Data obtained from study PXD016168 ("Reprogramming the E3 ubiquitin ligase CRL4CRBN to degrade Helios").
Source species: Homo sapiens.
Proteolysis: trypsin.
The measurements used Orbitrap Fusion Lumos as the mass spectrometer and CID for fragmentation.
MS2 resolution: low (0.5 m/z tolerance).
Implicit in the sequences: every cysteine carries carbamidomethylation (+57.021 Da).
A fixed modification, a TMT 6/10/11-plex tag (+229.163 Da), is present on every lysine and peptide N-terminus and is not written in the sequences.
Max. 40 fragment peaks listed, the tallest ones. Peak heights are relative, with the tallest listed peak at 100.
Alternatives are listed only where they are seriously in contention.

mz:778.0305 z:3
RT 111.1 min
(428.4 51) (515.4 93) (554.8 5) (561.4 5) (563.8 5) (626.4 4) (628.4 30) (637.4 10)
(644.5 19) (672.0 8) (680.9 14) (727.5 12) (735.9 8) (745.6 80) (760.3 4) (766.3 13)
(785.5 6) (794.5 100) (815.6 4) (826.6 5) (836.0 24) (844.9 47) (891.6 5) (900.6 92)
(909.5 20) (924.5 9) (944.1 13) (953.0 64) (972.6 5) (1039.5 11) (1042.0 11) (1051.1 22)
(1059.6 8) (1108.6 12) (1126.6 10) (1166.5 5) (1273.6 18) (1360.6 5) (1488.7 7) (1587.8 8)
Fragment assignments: 428.4 y4 | 515.4 y5 +S | 644.5 y6 +E | 745.6 y7 +T | 972.6 y9 +QV | 1059.6 y10 +S | 561.4 b3 +ESD | 924.5 b6 +SEF | 1039.5 b7 +D | 1126.6 b8 +S | 563.8 b8(2+) | 1273.6 b9 +F | 637.4 b9(2+) | 1360.6 b10 +S | 680.9 b10(2+) | 1488.7 b11 +Q | 1587.8 b12 +V | 794.5 b12(2+) | 844.9 b13(2+) +T | 909.5 b14(2+) +E | 953.0 b15(2+) +S | 1051.1 b17(2+) +PV | 626.4 y6-18 | 727.5 y7-18 | 826.6 y8-18 | 1108.6 b8-18 | 628.4 b9-18(2+) | 672.0 b10-18(2+) | 735.9 b11-18(2+) | 785.5 b12-18(2+) | 836.0 b13-18(2+) | 900.6 b14-18(2+) | 1042.0 b17-18(2+) | 944.1 y17(2+) or b15-18(2+)
First choice: ESDSEFDSFSQVTESPVGR, 99%
Chemical formula: C96[13C]4H151N24[15N]O39; Calculated monoisotopic mass: 2331.0706 Da; Share of listed intensity explained: 96%; Bond coverage: 12 of 18; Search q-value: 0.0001; Protein: PAN2-PAN3 deadenylation complex catalytic subunit PAN2 (PAN2, Q504Q3); Residues: 460-478; Taxon: Homo sapiens; Observed mass: 2331.070 Da; Residues the ladder does not order: E1-D3, S4-F6, P16-V17, G18-R19